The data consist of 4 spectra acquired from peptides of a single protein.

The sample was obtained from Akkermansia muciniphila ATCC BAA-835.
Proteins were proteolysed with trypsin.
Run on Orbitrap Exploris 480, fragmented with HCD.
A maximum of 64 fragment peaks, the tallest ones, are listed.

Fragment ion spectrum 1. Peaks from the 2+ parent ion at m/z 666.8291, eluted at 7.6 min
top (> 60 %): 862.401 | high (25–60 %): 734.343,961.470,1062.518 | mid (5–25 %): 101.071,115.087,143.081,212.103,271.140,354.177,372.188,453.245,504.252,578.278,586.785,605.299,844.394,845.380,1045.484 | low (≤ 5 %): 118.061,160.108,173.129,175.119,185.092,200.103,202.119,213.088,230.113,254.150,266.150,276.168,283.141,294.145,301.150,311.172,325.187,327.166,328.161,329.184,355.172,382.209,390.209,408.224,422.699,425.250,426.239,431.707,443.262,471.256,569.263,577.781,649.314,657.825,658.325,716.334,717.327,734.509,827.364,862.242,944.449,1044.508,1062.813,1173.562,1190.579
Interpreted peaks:
m/z 175.119: y(1) +R
m/z 276.168: y(2) +T
m/z 390.209: y(3) +N
m/z 504.252: y(4) +N
m/z 605.299: y(5) +T
m/z 734.343: y(6) +E
m/z 862.401: y(7) +Q
m/z 431.707: y(7)++
m/z 961.470: y(8) +V
m/z 1062.518: y(9) +T
m/z 1190.579: y(10) +Q
m/z 143.081: b(2) +AA
m/z 271.140: b(3) +Q
m/z 372.188: b(4) +T
m/z 471.256: b(5) +V
m/z 716.334: y(6)-H2O
m/z 844.394: y(7)-H2O
m/z 845.380: y(7)-NH3
m/z 422.699: y(7)-H2O++
m/z 944.449: y(8)-NH3
m/z 1044.508: y(9)-H2O
m/z 1045.484: y(9)-NH3
m/z 586.785: y(10)-H2O++
m/z 354.177: b(4)-H2O
m/z 453.245: b(5)-H2O
m/z 115.087: a(2)
m/z 443.262: a(5)
m/z 657.825: prec-H2O++
m/z 200.103: internal AQ
m/z 202.119: internal QT-CO
m/z 212.103: internal QT-H2O
m/z 230.113: internal QT
m/z 283.141: internal AQT-H2O
m/z 301.150: internal AQT
m/z 311.172: internal QTV-H2O
m/z 329.184: internal QTV
m/z 101.071: imm(Q)
First choice: AAQTVQETNNTR - almost certain

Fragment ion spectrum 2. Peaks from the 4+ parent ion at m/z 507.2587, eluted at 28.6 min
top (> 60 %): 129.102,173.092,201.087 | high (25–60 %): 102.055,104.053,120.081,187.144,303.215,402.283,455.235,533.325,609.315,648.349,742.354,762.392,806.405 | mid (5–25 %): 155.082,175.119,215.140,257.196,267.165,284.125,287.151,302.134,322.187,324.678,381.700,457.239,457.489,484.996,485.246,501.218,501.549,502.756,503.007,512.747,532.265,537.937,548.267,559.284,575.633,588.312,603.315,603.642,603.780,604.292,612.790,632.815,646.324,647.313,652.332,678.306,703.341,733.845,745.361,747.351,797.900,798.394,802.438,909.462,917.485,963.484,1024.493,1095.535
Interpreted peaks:
m/z 175.119: y(1) +R
m/z 303.215: y(2) +K
m/z 402.283: y(3) +V
m/z 533.325: y(4) +M
m/z 267.165: y(4)++
m/z 648.349: y(5) +D
m/z 324.678: y(5)++
m/z 762.392: y(6) +N
m/z 381.700: y(6)++
m/z 909.462: y(7) +F
m/z 455.235: y(7)++
m/z 1024.493: y(8) +D
m/z 512.747: y(8)++
m/z 1095.535: y(9) +A
m/z 548.267: y(9)++
m/z 612.790: y(10)++ +E
m/z 678.306: y(11)++ +M
m/z 742.354: y(12)++ +K
m/z 806.405: y(13)++ +K
m/z 537.937: y(13)+++
m/z 575.633: y(14)+++ +I
m/z 609.315: y(15)+++ +T
m/z 652.332: y(16)+++ +E
m/z 201.087: b(2) +AE
m/z 302.134: b(3) +T
m/z 559.284: b(10)++
m/z 632.815: b(11)++ +F
m/z 747.351: b(13)++ +ND
m/z 745.361: y(6)-NH3
m/z 603.780: y(10)-H2O++
m/z 733.845: y(12)-NH3++
m/z 284.125: b(3)-H2O
m/z 457.239: b(8)-H2O++
m/z 173.092: a(2)
m/z 502.756: prec-H2O++++
m/z 503.007: prec-NH3++++
m/z 187.144: internal TI-CO
m/z 215.140: internal TI
m/z 257.196: internal KK
m/z 102.055: imm(E)
m/z 104.053: imm(M)
m/z 120.081: imm(F)
First choice: AETIKKMEADFNDMVKR - almost certain

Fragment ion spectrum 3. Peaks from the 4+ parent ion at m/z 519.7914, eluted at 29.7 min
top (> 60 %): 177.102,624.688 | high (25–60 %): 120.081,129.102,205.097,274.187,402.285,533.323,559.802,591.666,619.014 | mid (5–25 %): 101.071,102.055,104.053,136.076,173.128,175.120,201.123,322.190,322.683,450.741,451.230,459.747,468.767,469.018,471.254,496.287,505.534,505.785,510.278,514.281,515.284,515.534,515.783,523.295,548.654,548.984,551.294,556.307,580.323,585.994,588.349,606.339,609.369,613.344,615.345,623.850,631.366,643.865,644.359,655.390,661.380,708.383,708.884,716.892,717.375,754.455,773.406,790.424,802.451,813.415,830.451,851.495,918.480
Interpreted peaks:
m/z 175.120: y(1) +R
m/z 274.187: y(2) +V
m/z 402.285: y(3) +K
m/z 533.323: y(4) +M
m/z 661.380: y(5) +Q
m/z 790.424: y(6) +E
m/z 918.480: y(7) +Q
m/z 459.747: y(7)++
m/z 559.802: y(9)++ +SL
m/z 623.850: y(10)++ +K
m/z 548.654: y(13)+++ +RQL
m/z 591.666: y(14)+++ +E
m/z 624.688: y(15)+++ +V
m/z 468.767: y(15)++++
m/z 505.534: y(16)++++ +F
m/z 205.097: b(2) +GF
m/z 717.375: b(6)
m/z 830.451: b(7) +L
m/z 523.295: b(9)++ +KS
m/z 643.865: b(11)++ +LQ
m/z 708.383: b(12)++ +E
m/z 515.284: b(13)+++ +Q
m/z 644.359: y(5)-NH3
m/z 322.683: y(5)-NH3++
m/z 773.406: y(6)-NH3
m/z 450.741: y(7)-H2O++
m/z 451.230: y(7)-NH3++
m/z 551.294: y(9)-NH3++
m/z 615.345: y(10)-NH3++
m/z 813.415: b(7)-NH3
m/z 514.281: b(9)-H2O++
m/z 177.102: a(2)
m/z 515.534: prec-NH3++++
m/z 173.128: internal SL-CO
m/z 201.123: internal SL
m/z 101.071: imm(Q)
m/z 102.055: imm(E)
m/z 104.053: imm(M)
m/z 120.081: imm(F)
m/z 469.018: y(15)++++ isotope
m/z 505.785: y(16)++++ isotope
m/z 515.783: prec-NH3++++ isotope
m/z 548.984: y(13)+++ isotope
m/z 708.884: b(12)++ isotope
First choice: GFVERQLKSLQEQMKVR - almost certain
Likely co-fragmented peptide: RPELLLELAVKGM(ox)VPHTR [z=4] - b(4) 496.287, y(4) 510.278, b(5) 609.369, b(7) 851.495

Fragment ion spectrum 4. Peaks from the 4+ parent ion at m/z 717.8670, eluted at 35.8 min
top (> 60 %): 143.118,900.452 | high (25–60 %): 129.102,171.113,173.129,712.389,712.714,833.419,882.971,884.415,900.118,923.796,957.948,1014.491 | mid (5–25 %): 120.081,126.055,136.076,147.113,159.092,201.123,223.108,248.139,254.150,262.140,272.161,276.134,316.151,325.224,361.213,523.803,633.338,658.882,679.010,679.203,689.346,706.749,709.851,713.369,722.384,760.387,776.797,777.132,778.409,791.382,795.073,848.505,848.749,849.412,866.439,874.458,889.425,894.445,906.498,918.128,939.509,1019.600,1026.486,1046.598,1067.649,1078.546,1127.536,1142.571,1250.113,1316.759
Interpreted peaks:
m/z 147.113: y(1) +K
m/z 262.140: y(2) +D
m/z 361.213: y(3) +V
m/z 689.346: y(6) +QAE
m/z 760.387: y(7) +A
m/z 889.425: y(8) +E
m/z 1026.486: y(9) +H
m/z 1127.536: y(10) +T
m/z 709.851: y(12)++ +YK
m/z 791.382: y(13)++ +Y
m/z 884.415: y(15)++ +AD
m/z 957.948: y(16)++ +F
m/z 1014.491: y(17)++ +L
m/z 1078.546: y(18)++ +K
m/z 1142.571: y(19)++ +Q
m/z 795.073: y(20)+++ +V
m/z 833.419: y(21)+++ +D
m/z 866.439: y(22)+++ +V
m/z 900.118: y(23)+++ +T
m/z 923.796: y(24)+++ +A
m/z 171.113: b(2) +VA
m/z 272.161: b(3) +T
m/z 129.102: y(1)-H2O
m/z 254.150: b(3)-H2O
m/z 143.118: a(2)
m/z 173.129: internal TV-CO
m/z 201.123: internal TV
m/z 316.151: internal TVD
m/z 120.081: imm(F)
m/z 136.076: imm(Y)
m/z 900.452: y(23)+++ isotope
First choice: VATVDVQKLFADYYKTHEAQAEVDK - almost certain

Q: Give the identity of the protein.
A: Outer membrane chaperone Skp (OmpH) (Amuc_0405, B2UND1).

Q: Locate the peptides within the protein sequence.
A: VATVDVQKLFADYYKTHEAQAEVDK (26-50), AAQTVQETNNTR (51-62), AETIKKMEADFNDMVKR (63-79), GFVERQLKSLQEQMKVR (113-129).

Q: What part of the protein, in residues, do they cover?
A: A total of 71 of 211 residues (34%).